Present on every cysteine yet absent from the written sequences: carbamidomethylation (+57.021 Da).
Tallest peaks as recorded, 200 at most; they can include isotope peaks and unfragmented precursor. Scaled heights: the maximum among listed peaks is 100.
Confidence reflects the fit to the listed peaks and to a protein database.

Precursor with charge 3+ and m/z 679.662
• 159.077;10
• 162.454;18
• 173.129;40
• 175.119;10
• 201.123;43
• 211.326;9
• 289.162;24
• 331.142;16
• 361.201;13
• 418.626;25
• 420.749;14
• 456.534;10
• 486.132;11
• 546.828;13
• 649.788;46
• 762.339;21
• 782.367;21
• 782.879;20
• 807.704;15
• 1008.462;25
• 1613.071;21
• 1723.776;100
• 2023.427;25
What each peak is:
* 175.119 = y1 +R
* 289.162 = y2 +N
* 762.339 = y6
* 1008.462 = y8 +FV
* 782.367 = y14^2+
* 1723.776 = y15 +C
* 201.123 = b2 +SL
* 173.129 = a2
* 331.142 = int(ICG)
Top candidate: SLICGIENAAFVDDKDNR
Estimated probability: 90%
Intensity explained: 55% | Bond coverage: 7 of 17 | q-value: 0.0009 | Residues whose order the peaks leave open: S1-L2, G5-A10, F11-V12, D13-D16

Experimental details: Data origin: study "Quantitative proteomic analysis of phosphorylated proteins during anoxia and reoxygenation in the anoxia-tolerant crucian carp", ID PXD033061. The sample is from Carassius carassius. Brain tissue lysed, acetone-precipitated, reduced, alkylated and trypsin-digested; phosphopeptides enriched on TiO2; nano-LC C18 50 cm, 180 min gradient; Q Exactive data-dependent top-10 HCD, label-free quantitation. Sample conditions: material: brain; extract: phosphopeptides (TiO2 enrichment). Protease for the digest: trypsin. Run on Q Exactive.